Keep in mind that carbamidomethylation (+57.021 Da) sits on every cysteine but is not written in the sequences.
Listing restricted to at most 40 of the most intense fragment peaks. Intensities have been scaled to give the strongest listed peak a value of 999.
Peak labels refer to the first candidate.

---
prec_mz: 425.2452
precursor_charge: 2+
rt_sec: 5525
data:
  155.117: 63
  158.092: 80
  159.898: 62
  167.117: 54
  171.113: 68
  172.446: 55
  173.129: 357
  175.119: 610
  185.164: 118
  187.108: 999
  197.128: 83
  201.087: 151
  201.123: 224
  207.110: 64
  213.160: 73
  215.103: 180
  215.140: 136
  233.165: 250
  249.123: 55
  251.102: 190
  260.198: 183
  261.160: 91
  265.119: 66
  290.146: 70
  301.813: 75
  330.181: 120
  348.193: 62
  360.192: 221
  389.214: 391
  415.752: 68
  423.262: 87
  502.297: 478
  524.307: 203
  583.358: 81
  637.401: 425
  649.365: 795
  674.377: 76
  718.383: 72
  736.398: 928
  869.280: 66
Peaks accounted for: 175.12 y1 +R, 290.15 y2 +D, 389.21 y3 +V, 502.30 y4 +L, 649.37 y5 +F, 736.40 y6 +S, 201.12 b2 +LS, 348.19 b3 +F, 158.09 y1-NH3, 718.38 y6-H2O, 360.19 y6-NH3(2+), 330.18 b3-H2O, 173.13 a2, 185.16 internal-LV-CO, 187.11 internal-VD-CO, 213.16 internal-LV, 215.10 internal-VD, 233.17 internal-FL-CO, 261.16 internal-FL
Rank 1: LSFLVDR
Chance of being right: 99%
Chemical formula: C39H64N10O11
Backbone bonds with an ion: 6 of 6
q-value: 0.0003
Protein's organism: Aquifex aeolicus
Precursor neutral mass: 848.476 Da

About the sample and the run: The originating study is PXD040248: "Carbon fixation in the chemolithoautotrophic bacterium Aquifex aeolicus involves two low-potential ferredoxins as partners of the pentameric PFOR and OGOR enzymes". Species of origin: Aquifex aeolicus. The sample: strain: VF5; material: cells; medium: SME mineral medium with thiosulfate under H2/CO2; time: late exponential phase; extract: total protein extract (5% SDS), S-Trap digestion. Proteins were subjected to digestion with trypsin. Acquired on Q Exactive with HCD.